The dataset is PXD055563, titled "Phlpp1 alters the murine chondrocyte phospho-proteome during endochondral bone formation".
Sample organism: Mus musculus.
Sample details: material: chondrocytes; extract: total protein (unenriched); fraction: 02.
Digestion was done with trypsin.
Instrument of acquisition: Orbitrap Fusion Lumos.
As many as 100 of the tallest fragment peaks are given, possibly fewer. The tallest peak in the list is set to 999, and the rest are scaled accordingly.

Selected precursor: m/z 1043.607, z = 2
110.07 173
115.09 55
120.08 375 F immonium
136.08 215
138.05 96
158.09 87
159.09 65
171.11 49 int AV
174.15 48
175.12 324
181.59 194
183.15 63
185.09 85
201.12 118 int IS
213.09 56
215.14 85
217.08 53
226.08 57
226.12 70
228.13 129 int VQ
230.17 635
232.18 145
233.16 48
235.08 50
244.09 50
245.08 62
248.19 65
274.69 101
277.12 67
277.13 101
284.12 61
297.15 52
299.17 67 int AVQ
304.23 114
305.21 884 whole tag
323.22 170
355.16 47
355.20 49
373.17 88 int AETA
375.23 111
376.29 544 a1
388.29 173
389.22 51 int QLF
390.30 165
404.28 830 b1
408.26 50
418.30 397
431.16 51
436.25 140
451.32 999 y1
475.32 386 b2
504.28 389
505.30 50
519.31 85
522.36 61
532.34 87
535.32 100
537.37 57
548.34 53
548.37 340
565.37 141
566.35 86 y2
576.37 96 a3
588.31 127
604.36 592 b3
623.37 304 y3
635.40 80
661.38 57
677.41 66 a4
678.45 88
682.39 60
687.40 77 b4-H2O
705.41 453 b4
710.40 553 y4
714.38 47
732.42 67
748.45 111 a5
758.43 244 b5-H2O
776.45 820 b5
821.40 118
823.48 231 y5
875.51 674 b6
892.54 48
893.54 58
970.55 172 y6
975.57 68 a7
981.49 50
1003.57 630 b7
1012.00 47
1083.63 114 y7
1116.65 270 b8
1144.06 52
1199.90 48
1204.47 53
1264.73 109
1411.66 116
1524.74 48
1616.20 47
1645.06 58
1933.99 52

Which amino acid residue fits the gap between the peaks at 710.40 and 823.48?
The observed gap, 113.08, agrees with the residue mass of leucine or isoleucine (L/I), 113.08.

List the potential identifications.
[TMTpro]-VAETAVQLFISGDK[TMTpro]
Confidence: confident